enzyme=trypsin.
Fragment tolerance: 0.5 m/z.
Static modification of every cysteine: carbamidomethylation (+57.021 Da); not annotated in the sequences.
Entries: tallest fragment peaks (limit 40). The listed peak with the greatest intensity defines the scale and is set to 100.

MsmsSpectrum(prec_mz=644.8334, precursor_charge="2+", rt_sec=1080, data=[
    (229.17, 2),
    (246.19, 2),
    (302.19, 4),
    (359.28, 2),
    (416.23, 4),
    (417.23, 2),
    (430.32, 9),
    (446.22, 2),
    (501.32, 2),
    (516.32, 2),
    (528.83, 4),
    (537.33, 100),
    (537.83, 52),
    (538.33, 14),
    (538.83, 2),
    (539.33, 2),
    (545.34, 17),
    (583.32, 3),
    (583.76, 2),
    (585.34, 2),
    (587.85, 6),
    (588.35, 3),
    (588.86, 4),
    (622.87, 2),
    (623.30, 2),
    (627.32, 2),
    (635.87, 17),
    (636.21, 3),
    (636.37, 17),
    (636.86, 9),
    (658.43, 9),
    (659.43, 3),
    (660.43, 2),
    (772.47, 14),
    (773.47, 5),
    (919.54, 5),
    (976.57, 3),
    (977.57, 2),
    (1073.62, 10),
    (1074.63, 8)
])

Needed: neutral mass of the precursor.
Take the m/z, subtract 1.00728, multiply what remains by 2, and you get 1287.652 Da.

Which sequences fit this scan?
NTPGFNIDAIAR
Probability correct: 99%

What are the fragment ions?
246.19: y(2)+, 359.28: y(3)+, 430.32: y(4)+, 545.34: y(5)+, 658.43: y(6)+, 772.47: y(7)+, 919.54: y(8)+, 976.57: y(9)+, 1073.62: y(10)+, 537.33: y(10)++, 587.85: y(11)++, 229.17: y(2)-NH3+, 635.87: p-H2O++, 659.43: y(6)+ isotope, 773.47: y(7)+ isotope, 977.57: y(9)+ isotope, 1074.63: y(10)+ isotope